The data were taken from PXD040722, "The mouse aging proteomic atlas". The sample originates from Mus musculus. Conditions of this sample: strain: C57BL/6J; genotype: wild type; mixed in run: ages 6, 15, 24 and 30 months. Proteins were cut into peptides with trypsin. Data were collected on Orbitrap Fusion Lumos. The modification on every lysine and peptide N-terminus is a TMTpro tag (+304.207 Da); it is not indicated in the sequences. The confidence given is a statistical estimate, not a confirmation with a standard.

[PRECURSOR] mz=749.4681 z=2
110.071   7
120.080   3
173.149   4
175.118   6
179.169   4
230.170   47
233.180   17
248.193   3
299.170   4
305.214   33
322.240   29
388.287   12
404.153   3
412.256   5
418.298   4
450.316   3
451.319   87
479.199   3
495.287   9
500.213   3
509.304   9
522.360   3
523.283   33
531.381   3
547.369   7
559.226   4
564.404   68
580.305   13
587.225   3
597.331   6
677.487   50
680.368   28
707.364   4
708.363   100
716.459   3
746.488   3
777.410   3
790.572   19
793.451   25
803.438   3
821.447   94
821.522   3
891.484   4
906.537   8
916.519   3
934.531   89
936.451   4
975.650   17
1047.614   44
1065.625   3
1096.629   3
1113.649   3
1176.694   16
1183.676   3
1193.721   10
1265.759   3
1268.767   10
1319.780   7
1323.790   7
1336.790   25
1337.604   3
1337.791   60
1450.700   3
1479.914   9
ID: W(diox)GQIILK
Est. probability: 90%
Mass error: +0.3 ppm | Share of listed intensity explained: 66% | Cleavages seen: 6 of 6 | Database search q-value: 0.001 | Residues whose order the peaks leave open: none
Matched peaks:
b3 708.363
b4 821.447
b5 934.531
y1 451.319
y2 564.404
y3 677.487
b6 1047.614
b1 523.283
intact tag 305.214
a3 680.368
a4 793.451
y4 790.572
y6 975.650
b2 580.305
a1 495.287
a5 906.537
internal-GQII 412.256
internal-GQI 299.170
b4-H2O 803.438
b5-H2O 916.519